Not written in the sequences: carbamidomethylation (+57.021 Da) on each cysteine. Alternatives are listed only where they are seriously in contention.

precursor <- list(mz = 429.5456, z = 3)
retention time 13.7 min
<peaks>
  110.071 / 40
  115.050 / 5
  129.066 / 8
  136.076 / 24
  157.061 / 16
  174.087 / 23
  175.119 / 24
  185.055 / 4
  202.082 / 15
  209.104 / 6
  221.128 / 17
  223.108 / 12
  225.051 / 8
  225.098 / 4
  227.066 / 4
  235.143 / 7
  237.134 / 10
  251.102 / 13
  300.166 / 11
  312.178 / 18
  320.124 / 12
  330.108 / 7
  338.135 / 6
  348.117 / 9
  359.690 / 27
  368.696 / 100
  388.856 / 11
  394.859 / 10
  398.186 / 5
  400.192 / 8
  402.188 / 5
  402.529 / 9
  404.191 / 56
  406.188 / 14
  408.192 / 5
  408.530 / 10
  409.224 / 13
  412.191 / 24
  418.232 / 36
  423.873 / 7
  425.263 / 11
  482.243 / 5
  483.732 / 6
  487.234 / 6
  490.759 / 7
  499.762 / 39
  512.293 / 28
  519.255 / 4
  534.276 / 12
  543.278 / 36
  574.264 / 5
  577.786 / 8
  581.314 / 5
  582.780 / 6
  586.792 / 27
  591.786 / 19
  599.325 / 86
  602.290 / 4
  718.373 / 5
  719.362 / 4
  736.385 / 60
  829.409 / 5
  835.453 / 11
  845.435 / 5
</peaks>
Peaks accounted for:
175.119  y1+
312.178  y2+
425.263  y3+
512.293  y4+
599.325  y5+
300.166  y5++
736.385  y6+
368.696  y6++
835.453  y7+
418.232  y7++
499.762  y8++
543.278  y9++
586.792  y10++
202.082  b2+
581.314  y5-H2O+
718.373  y6-H2O+
719.362  y6-NH3+
359.690  y6-H2O++
409.224  y7-H2O++
490.759  y8-H2O++
534.276  y9-H2O++
577.786  y10-H2O++
185.055  b2-NH3+
174.087  a2+
423.873  parent-NH3+++
223.108  internal SY-CO
225.098  internal HS
237.134  internal VH
251.102  internal SY
320.124  internal SSY-H2O
338.135  internal SSY
400.192  internal YVH
487.234  internal SYVH
110.071  Imm-H
136.076  Imm-Y
Possible identities:
#1 NSSYVHSSLHR (99%)
Modifications: none | Precursor error: -1.1 ppm | Matched intensity: 72% | Measured neutral mass: 1285.615 Da

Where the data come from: Sample conditions: run type: standard; material: synthetic tryptic peptide pool. Which instrument and fragmentation? Orbitrap Fusion ETD and HCD. Material: synthetic peptides.